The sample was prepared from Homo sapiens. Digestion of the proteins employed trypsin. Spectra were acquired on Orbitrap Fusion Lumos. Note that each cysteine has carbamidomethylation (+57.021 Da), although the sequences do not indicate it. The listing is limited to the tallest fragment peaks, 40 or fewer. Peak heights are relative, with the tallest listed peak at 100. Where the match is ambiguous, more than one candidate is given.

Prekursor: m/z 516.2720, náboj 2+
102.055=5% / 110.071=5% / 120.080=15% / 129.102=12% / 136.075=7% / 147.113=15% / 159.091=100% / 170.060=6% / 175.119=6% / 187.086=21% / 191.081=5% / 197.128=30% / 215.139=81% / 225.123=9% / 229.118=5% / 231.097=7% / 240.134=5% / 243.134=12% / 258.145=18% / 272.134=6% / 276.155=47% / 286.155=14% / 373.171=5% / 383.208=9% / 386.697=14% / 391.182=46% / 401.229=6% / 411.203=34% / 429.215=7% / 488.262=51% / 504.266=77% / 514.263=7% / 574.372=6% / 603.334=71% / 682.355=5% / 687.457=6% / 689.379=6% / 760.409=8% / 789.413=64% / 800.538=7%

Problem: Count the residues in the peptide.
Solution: 8 residues long.

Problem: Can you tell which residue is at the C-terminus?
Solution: Lysine, written K.

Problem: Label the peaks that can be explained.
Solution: 147.11 is y1 +K | 276.16 is y2 +E | 391.18 is y3 +D | 504.27 is y4 +I | 603.33 is y5 +V | 789.41 is y6 +W | 243.13 is b2 +EL | 429.22 is b3 +W | 129.10 is y1-H2O | 258.15 is y2-H2O | 373.17 is y3-H2O | 386.70 is y6-NH3^2 | 225.12 is b2-H2O | 411.20 is b3-H2O | 102.06 is a1 | 215.14 is a2 | 229.12 is internal ID | 286.16 is internal WV | 514.26 is internal WVID | 159.09 is Imm-W

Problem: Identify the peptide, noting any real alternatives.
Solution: ELWVIDEK, 99%